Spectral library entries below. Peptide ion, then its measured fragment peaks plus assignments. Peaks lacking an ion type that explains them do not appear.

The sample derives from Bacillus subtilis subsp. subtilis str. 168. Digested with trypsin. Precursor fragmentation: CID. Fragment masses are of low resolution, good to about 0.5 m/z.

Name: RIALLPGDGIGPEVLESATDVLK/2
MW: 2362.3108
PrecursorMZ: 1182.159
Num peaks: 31
454.37 5 b4
539.56 9 a5
567.43 23 b5
568.42 8 b5 iso1
733.46 8 y7
819.55 5 b8-NH3
836.55 100 b8
837.56 42 b8 iso1
975.63 5 y9
978.67 6 a10
1006.67 19 b10
1007.68 11 b10 iso1
1052.87 13 b21²⁺
1063.79 8 b11
1064.70 7 b11 iso1
1074.70 5 y10
1289.79 8 b13
1290.79 7 b13 iso1
1357.89 9 y13
1358.83 7 y13 iso1
1388.82 10 b14
1389.92 8 b14 iso1
1502.00 10 b15
1503.09 8 b15 iso1
1509.91 5 y15-H2O
1527.93 64 y15
1528.93 53 y15 iso1
1631.05 13 b16
1632.04 11 b16 iso1
1797.05 11 y18
1798.02 9 y18 iso1
How sure: 0.99

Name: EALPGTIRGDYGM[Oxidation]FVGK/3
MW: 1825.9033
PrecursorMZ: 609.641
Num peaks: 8
505.44 100 y14³⁺
543.28 9 y15³⁺
573.46 5 y10²⁺
629.98 8 y11²⁺
654.39 3 y6
709.01 6 y13²⁺
757.65 69 y14²⁺
814.19 3 y15²⁺
How sure: 0.99

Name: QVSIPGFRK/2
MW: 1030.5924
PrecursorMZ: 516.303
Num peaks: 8
410.26 3 b4-H2O
507.59 100 precursor-H2O²⁺
508.27 20 b5-NH3
509.17 2 b5-NH3 iso1
604.39 17 y5
605.42 5 y5 iso1
804.49 8 y7
805.52 3 y7 iso1
How sure: 0.99

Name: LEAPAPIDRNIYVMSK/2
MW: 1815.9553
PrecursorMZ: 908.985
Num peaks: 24
365.23 7 y3
627.43 7 y5
668.56 8 y11²⁺
677.42 4 b12²⁺
704.04 3 y12²⁺
727.17 7 b13²⁺
743.68 7 y13-H2O²⁺
752.41 15 y13²⁺
779.12 10 y14-H2O²⁺
788.18 100 y14²⁺
807.49 4 b8
900.02 3 precursor-H2O²⁺
1010.66 15 y8
1011.67 4 y8 iso1
1077.71 3 b10
1190.64 10 b11
1335.91 9 y11
1353.91 9 b12
1354.84 7 b12 iso1
1452.89 16 b13
1453.97 10 b13 iso1
1503.95 4 y13
1584.00 13 b14
1584.92 9 b14 iso1
How sure: 0.99